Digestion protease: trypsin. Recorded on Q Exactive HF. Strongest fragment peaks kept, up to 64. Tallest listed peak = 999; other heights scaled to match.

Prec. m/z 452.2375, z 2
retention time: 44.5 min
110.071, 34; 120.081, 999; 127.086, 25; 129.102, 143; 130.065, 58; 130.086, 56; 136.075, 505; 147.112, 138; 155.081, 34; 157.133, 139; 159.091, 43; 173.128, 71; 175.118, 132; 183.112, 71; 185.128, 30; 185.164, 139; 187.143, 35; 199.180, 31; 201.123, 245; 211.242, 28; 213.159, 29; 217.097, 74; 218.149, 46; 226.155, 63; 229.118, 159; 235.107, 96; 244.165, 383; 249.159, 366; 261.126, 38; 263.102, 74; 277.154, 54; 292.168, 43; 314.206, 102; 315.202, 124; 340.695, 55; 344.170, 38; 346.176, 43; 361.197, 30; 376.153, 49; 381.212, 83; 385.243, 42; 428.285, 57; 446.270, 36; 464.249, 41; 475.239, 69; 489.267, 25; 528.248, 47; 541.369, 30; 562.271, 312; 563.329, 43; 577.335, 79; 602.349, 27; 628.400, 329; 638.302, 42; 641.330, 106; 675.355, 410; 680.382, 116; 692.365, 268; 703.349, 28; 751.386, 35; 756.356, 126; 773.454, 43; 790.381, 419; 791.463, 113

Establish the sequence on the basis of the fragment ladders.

Precursor (2+) at m/z 452.2375: neutral mass 902.460 Da.

We read the y series from the C-terminus, starting from water plus a proton (19.018):
y1 175.118: +156.100 = R
y2 361.197: +186.079 = W
y3 475.239: +114.042 = N
y4 562.271: +87.032 = S
y5 675.355: +113.084 = L/I
y6 790.381: +115.026 = D
What is left from the last y ion to MH+: 113.09 = L/I

The match is the peptide IDISNWR. Its calculated mass is 902.461 Da. The steps do not tell L from I, so the letters chosen there are not shown by the ladders.

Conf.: high
Fragment annotation: Imm-W 159.09 | y1 175.12 | a2 201.12 | b2 229.12 | a3 314.21 | y2-NH3 344.17 | y2 361.20 | y3 475.24 | y4 562.27 | y5 675.36 | y6 790.38